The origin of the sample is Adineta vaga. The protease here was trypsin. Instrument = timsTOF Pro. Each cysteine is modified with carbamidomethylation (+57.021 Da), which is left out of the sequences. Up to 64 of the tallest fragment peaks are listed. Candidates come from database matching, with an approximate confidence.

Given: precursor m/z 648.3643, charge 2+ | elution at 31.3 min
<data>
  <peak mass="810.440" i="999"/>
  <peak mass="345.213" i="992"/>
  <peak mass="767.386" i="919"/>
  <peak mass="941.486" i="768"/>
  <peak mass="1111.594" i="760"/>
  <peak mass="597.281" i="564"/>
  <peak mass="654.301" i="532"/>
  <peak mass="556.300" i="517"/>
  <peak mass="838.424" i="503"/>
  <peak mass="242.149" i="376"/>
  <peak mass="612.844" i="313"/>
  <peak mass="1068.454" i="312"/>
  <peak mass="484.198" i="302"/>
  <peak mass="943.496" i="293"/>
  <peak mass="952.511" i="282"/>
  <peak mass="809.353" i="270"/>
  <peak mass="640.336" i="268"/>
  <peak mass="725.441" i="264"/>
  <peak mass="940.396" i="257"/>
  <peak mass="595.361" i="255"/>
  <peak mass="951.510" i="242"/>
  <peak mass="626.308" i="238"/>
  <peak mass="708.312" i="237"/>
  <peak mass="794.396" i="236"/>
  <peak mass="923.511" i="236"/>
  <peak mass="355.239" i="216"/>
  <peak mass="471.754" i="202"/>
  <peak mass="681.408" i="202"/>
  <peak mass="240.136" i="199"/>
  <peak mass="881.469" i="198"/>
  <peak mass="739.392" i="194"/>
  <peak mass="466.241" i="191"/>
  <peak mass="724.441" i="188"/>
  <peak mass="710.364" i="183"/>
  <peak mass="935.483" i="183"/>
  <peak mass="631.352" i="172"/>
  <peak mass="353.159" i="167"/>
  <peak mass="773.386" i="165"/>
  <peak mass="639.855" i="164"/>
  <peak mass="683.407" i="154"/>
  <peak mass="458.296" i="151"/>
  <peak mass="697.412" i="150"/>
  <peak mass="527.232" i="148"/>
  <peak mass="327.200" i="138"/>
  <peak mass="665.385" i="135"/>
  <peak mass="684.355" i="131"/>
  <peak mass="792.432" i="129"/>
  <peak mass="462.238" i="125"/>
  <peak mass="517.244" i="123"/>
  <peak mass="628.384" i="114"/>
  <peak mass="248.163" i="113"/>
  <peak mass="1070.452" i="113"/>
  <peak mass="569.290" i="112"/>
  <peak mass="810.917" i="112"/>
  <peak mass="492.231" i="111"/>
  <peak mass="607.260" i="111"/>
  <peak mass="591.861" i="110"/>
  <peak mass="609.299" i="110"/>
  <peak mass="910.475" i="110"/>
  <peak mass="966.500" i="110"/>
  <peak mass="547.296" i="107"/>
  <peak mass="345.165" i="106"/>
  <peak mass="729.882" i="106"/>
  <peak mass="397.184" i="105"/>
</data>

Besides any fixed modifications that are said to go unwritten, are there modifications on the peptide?
No.

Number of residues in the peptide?
12 residues.

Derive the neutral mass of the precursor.
Take the m/z, subtract 1.00728, multiply what remains by 2, and you get 1294.714 Da.

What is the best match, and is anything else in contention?
ALGLMNTHIPTK
Conf.: 99%
Lower-ranked matches: none in contention

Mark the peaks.
  242.149 b3
  248.163 y2
  327.200 y3-H2O
  345.213 y3
  353.159 internal NTH
  355.239 b4
  458.296 y4
  462.238 y8-H2O++
  466.241 internal NTHI
  484.198 internal MNTH
  547.296 y10-H2O++
  556.300 y10++
  595.361 y5
  612.844 y11++
  639.855 prec-NH3++
  792.432 y7-H2O
  810.440 y7
  838.424 b8
  923.511 a9
  941.486 y8
  951.510 b9
  952.511 b9 M+1
  1111.594 y10

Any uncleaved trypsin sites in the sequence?
No, none.